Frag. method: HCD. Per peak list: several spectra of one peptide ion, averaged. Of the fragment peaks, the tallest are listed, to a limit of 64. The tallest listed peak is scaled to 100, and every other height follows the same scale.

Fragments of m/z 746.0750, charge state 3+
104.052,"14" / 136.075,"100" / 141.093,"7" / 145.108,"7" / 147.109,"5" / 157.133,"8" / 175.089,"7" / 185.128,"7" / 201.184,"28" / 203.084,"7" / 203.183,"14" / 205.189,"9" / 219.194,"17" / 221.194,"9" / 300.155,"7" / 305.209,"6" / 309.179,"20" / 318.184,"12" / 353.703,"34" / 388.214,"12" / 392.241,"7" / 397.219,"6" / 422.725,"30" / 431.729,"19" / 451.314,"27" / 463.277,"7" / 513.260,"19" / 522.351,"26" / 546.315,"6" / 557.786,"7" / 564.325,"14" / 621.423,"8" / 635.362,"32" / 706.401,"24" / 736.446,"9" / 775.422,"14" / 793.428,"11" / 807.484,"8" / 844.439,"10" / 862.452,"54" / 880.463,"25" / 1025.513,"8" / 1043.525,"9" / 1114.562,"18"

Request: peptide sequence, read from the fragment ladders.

Precursor m/z 746.0750, charge 3+, neutral mass 2235.203 Da.

From the C-terminus, the y series, with water plus one proton (19.018) as its origin:
y1 451.314: +432.296 = K(+304.21)
y2 522.351: +71.037 = A
y3 621.423: +99.072 = V
y4 736.446: +115.023 = D
y5 807.484: +71.038 = A
From the last y ion to the whole peptide (MH+): 1428.73 = a gap that this step does not resolve

Take a proton (1.007) as the start and read the b series from the N-terminus:
b1 392.241: +391.234 = S with the terminal +304.21
b2 463.277: +71.036 = A
b3 564.325: +101.048 = T
b4 635.362: +71.037 = A
b5 706.401: +71.039 = A
b6 793.428: +87.027 = S
b7 880.463: +87.035 = S
b8 1043.525: +163.062 = Y
b9 1114.562: +71.037 = A

b 1114.562 plus y 807.484 differs from the neutral mass plus two protons by 315.17 = a gap that this step does not resolve

Sequence with mass gaps: (+304.21)-SATAASSYA<315.17>ADVAK(+304.21).

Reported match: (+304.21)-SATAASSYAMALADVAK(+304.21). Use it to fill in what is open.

315.17: MAL, 315.162 by calculation
Its calculated mass is 2235.203 Da, and the precursor gives 2235.203.

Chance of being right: 0.99
Interpreted peaks:
* 451.31 = y1
* 522.35 = y2
* 621.42 = y3
* 736.45 = y4
* 807.48 = y5
* 392.24 = b1
* 463.28 = b2
* 564.33 = b3
* 635.36 = b4
* 706.40 = b5
* 793.43 = b6
* 880.46 = b7
* 1043.53 = b8
* 1114.56 = b9
* 546.32 = b3-H2O
* 775.42 = b6-H2O
* 862.45 = b7-H2O
* 1025.51 = b8-H2O
* 157.13 = AL-CO internal
* 175.09 = AM-CO internal
* 185.13 = AL internal
* 203.08 = AM internal
* 300.16 = LAD internal
* 104.05 = Imm-M
* 136.08 = Imm-Y
* 305.21 = cleaved tag